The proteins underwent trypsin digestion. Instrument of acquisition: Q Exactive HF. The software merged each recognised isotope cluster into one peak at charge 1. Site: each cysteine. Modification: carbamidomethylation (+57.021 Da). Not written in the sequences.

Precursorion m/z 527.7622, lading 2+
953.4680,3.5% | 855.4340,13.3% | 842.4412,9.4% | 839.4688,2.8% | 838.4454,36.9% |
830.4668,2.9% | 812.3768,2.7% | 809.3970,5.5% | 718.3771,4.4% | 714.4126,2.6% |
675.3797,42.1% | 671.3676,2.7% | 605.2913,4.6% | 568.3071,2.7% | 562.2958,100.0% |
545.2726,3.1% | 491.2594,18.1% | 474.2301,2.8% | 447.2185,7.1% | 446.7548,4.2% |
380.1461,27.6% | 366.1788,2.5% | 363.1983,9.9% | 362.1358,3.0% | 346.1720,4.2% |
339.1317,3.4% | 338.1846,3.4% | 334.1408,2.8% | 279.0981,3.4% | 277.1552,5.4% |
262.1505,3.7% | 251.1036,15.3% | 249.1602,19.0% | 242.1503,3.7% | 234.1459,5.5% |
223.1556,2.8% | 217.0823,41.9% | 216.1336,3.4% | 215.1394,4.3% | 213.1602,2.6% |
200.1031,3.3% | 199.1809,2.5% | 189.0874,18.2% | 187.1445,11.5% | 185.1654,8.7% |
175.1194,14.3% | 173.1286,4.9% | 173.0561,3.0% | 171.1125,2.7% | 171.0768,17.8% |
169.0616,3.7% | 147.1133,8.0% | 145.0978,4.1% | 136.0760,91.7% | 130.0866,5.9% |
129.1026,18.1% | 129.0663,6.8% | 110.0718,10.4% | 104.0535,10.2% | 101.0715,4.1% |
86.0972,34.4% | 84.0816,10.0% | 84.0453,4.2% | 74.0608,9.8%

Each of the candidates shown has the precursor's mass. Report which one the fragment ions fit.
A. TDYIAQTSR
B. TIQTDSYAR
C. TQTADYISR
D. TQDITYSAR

A: TDYIAQTSR. b and y ions matched to peaks: 10 for A, 3 for B, 3 for C and 2 for D.

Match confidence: 99%
Marked peaks:
a1	74.0608
immonium Q-NH3	84.0453
immonium L/I	86.0972
immonium Q	101.0715
immonium Y	136.0760
y1	175.1194
a2	189.0874
internal-AQ	200.1031
b2	217.0823
internal-YI-CO	249.1602
internal-DY-CO	251.1036
y2	262.1505
internal-YI	277.1552
internal-DY	279.0981
y3-NH3	346.1720
b3-H2O	362.1358
y3	363.1983
b3	380.1461
y4-NH3	474.2301
y4	491.2594
y5-NH3	545.2726
y5	562.2958
y6	675.3797
y7	838.4454
y8	953.4680